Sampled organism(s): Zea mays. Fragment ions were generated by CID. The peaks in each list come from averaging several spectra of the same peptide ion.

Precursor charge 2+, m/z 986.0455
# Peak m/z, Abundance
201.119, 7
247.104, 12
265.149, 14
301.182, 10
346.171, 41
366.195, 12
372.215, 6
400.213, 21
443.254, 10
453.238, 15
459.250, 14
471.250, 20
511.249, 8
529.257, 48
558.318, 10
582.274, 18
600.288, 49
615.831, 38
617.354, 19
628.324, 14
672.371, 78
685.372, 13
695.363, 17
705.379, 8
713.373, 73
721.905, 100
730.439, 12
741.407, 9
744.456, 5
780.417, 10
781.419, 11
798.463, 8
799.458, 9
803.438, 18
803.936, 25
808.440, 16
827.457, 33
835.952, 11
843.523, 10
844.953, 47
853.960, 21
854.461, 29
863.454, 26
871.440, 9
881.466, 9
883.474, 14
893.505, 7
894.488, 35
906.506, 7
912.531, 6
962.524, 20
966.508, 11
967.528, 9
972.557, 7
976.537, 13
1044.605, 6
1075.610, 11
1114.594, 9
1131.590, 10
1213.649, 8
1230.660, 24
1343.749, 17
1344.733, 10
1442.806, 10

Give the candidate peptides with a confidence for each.
* GTGLAAEIIGTFVLVYTVF: 0.99

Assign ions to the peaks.
y2	265.149
y3	366.195
a5	372.215
b5	400.213
a6	443.254
b6-H2O	453.238
b6	471.250
y4-H2O	511.249
y4	529.257
b7-H2O	582.274
b7	600.288
y5	628.324
a8	685.372
b8-H2O	695.363
b8	713.373
y6	741.407
b9-H2O	808.440
b10	883.474
b11-H2O	966.508
b11-H2O iso1	967.528
b12	1131.590
b13	1230.660
b14	1343.749
b14 iso1	1344.733
b15	1442.806

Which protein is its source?
Aquaporin PIP2-3 (PIP2-3, Q9ATM7), residues 173 to 191 (not unique: other genes encoding it, 3).

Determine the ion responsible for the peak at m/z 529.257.
m/z 529.257 is due to y4, that is, the last 4 residues (YTVF), charge 1+.